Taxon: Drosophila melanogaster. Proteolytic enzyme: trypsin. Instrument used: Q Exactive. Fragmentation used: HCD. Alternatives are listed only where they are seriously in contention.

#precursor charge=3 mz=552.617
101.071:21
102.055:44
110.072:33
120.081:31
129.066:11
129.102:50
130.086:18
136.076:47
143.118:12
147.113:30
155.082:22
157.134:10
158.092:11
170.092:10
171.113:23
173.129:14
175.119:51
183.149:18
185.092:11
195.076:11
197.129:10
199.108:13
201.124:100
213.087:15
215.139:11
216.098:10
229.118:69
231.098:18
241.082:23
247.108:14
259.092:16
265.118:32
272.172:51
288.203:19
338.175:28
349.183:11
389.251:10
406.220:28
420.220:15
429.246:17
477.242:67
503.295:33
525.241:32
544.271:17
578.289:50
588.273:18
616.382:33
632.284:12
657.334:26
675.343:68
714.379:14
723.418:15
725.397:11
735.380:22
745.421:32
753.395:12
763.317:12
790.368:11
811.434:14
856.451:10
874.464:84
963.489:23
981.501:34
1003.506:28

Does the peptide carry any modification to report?
None.

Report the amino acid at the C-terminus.
The residue is arginine (R).

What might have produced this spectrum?
#1 EEQRPILDPTGASSR 99%

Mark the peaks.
{"y1": 175.119, "y3": 349.183, "y4": 420.220, "y5": 477.242, "y6": 578.289, "y7": 675.343, "y7++": 338.175, "y8": 790.368, "b2": 259.092, "b6": 753.395, "b8": 981.501, "y1-NH3": 158.092, "y7-H2O": 657.334, "b2-H2O": 241.082, "b4-H2O": 525.241, "b6-H2O": 735.380, "b8-H2O": 963.489, "a1": 102.055, "a2": 231.098, "a6": 725.397, "internal-GAS": 216.098, "immonium Q": 101.071}